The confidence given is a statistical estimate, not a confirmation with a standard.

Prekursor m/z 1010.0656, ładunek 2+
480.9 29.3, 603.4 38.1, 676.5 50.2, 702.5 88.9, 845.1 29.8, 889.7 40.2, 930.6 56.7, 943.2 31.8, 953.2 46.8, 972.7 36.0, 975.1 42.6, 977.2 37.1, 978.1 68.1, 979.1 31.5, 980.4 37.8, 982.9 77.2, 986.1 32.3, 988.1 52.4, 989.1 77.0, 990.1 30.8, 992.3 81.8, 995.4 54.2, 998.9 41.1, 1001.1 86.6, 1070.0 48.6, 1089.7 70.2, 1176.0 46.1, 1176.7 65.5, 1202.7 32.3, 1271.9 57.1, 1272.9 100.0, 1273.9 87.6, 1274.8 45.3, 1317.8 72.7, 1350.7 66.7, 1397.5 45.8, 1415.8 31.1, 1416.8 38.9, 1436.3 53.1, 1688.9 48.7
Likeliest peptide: [TMT6plex]-TPQISMSDIDLNVK[TMT6plex] (90%)
PTMs: a TMT 6/10/11-plex tag on the N-terminus and a TMT 6/10/11-plex tag on K14
Theoretical neutral mass: 2018.1124 Da
Error: +2.1 ppm
Bonds covered: 5 of 13
Protein match: AHNAK nucleoprotein (Ahnak, E9Q616)
Residues: 4294-4307
Observed mass: 2018.117 Da
Order taken from the database: P2-I4, S5-D8, L11-K14
What each peak is:
480.9 29.3 <unknown>, 603.4 38.1 <unknown>, 676.5 50.2 <unknown>, 702.5 88.9 <y4>, 845.1 29.8 <y13++>, 889.7 40.2 <unknown>, 930.6 56.7 <y6>, 943.2 31.8 <unknown>, 953.2 46.8 <unknown>, 972.7 36.0 <unknown>, 975.1 42.6 <unknown>, 977.2 37.1 <unknown>, 978.1 68.1 <unknown>, 979.1 31.5 <unknown>, 980.4 37.8 <unknown>, 982.9 77.2 <unknown>, 986.1 32.3 <unknown>, 988.1 52.4 <unknown>, 989.1 77.0 <unknown>, 990.1 30.8 <unknown>, 992.3 81.8 <unknown>, 995.4 54.2 <unknown>, 998.9 41.1 <unknown>, 1001.1 86.6 <prec-H2O++>, 1070.0 48.6 <unknown>, 1089.7 70.2 <b8>, 1176.0 46.1 <unknown>, 1176.7 65.5 <unknown>, 1202.7 32.3 <b9>, 1271.9 57.1 <unknown>, 1272.9 100.0 <unknown>, 1273.9 87.6 <unknown>, 1274.8 45.3 <unknown>, 1317.8 72.7 <b10>, 1350.7 66.7 <y10>, 1397.5 45.8 <unknown>, 1415.8 31.1 <unknown>, 1416.8 38.9 <unknown>, 1436.3 53.1 <unknown>, 1688.9 48.7 <y13>

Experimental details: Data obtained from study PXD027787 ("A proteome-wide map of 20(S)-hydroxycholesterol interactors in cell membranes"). Sampled organism(s): Mus musculus. Recorded for this sample: strain: NIH3T3; material: cell lysate; extract: biotinylated 20(S)-hydroxycholesterol probe pulldown; method: TMT6plex labelling, real-time search. Proteolytic enzyme: trypsin. For these spectra the fragmentation method was CID. Fragment m/z values are accurate only to about 0.5.